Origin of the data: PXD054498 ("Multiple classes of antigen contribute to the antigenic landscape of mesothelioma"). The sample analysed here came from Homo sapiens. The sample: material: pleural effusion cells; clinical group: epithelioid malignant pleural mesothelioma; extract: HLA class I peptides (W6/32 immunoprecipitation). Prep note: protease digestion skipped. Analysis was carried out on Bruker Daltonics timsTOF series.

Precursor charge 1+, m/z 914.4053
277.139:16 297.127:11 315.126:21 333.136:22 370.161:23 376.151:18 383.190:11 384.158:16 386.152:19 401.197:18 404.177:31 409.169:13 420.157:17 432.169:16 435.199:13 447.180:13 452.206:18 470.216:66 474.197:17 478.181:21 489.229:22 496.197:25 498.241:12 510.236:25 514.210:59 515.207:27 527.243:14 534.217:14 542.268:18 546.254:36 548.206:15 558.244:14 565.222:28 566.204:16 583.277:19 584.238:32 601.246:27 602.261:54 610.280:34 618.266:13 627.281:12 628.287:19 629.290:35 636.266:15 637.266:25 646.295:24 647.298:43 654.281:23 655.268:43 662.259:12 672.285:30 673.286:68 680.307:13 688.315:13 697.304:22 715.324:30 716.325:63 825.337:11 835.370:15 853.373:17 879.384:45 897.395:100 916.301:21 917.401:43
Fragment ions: 370.161 y3, 514.210 y5, 601.246 y6, 672.285 y7, 401.197 b4, 646.295 b7, 409.169 y4-18, 496.197 y5-18, 654.281 y7-18, 383.190 b4-18, 470.216 b5-18, 527.243 b6-18, 628.287 b7-18, 715.324 b8-18, 897.395 parent-17, 333.136 internal SSGT, 515.207 y5 M+1
Suggested sequence: EIASSGTSY
Probability correct: 99%
Runners-up: -
PTMs: none
Chemical formula: C38H59N9O17
Precursor mass error: -5.3 ppm
Explained intensity: 32%
Cleavages seen: 5 of 8
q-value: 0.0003
From protein: Regulator of nonsense transcripts 1 (UPF1, Q92900)
Protein's organism: Homo sapiens
Measured neutral mass: 913.398 Da
Residues whose order the peaks leave open: E1-I2, S5-G6, S8-Y9